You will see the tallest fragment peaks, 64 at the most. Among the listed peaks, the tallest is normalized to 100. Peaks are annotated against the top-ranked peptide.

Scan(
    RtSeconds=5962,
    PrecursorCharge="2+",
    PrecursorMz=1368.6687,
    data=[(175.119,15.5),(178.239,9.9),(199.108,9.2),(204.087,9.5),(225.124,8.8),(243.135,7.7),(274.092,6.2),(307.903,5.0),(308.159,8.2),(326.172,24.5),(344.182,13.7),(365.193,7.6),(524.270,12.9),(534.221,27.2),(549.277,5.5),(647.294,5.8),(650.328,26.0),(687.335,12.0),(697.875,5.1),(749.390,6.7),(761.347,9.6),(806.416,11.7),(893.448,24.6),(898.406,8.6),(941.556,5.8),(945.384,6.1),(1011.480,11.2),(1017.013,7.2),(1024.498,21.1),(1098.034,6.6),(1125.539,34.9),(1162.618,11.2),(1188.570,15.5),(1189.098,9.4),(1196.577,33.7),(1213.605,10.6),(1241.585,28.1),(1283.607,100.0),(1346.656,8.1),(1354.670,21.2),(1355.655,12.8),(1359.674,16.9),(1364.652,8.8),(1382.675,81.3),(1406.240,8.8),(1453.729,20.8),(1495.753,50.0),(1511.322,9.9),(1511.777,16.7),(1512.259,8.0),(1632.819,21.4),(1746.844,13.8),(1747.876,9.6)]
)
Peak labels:
y1 +R 175.119
y4 +TC(+57.02)L 549.277
y5 +T 650.328
y6 +V 749.390
y7 +G 806.416
y8 +S 893.448
y9 +M 1024.498
y10 +T 1125.539
y11 +A 1196.577
y12 +S 1283.607
y13 +V 1382.675
y14 +L 1495.753
y15 +H 1632.819
y16 +N 1746.844
y20(2+) 1098.034
b2 +(+27.99)-LT 243.135
b3 +T 344.182
b11 1241.585
b12 +L 1354.670
b13 +V 1453.729
y13-18 1364.652
y22-17(2+) 1188.570
b2-18 225.124
b3-18 326.172
b5-18 524.270
b6-18 687.335
parent-18(2+) 1359.674
internal TP 199.108
internal LNH 365.193
internal PTYGD 534.221
Call: (+27.99)-LTTPTYGDLNHLVSATMSGVTTC(+57.02)LR
Confidence: 90%
Alternatives: -
Modified residues: formylation on the N-terminus and carbamidomethylation on C23
Molecular formula: C116H190N32O40S2
Theoretical neutral mass: 2735.3259 Da
Precursor error: -1.1 ppm
Matched intensity: 77%
Observed mass: 2735.323 Da
Order not fixed by the main ion series: L1-T2, P4-T5, Y6-L9, T22-L24

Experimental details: Origin (species): Mus musculus. Recorded for this sample: strain: C57; material: sensorimotor cortex homogenate; treatment: monomeric alpha-synuclein (control); time: 3 months post-injection; extract: phosphopeptide enrichment (PolyMAC). Proteolysis: trypsin. Mass spectrometer: Orbitrap Fusion Lumos. Fragmentation method: HCD.